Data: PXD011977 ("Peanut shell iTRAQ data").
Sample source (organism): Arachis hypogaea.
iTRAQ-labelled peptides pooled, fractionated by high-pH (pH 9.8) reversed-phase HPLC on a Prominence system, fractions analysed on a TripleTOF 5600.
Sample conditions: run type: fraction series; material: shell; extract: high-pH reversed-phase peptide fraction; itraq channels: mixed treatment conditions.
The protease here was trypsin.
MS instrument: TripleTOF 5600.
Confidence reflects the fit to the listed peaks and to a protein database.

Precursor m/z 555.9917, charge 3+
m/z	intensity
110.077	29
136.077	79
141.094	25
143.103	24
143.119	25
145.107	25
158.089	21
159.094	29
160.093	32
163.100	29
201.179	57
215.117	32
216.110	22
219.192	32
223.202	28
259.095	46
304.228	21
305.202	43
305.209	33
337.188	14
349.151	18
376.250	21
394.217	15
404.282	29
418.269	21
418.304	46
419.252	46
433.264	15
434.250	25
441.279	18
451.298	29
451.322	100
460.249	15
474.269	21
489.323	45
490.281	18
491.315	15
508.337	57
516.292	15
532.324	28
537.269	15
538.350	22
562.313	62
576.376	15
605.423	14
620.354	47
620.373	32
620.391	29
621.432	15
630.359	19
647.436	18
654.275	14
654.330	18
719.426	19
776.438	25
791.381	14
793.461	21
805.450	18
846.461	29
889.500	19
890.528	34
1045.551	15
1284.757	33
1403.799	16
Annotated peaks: 418.304 = b1, 451.322 = y1, 474.269 = y7 2+, 491.315 = y2-NH3, 508.337 = y2, 620.373 = b3, 621.432 = y3, 776.438 = y5-NH3, 793.461 = y5, 890.528 = y6, 1045.551 = b8
Interpretation: [+304.2054]-IAMVGPN[+0.9840]GIGK[+304.2054] - fairly confident, 95%
Monoisotopic mass: 1664.9745 Da
Precursor mass error: -12.7 ppm
Bond coverage: 8 of 10
Observed mass: 1664.953 Da
Order taken from the database: A2-M3, N7-G8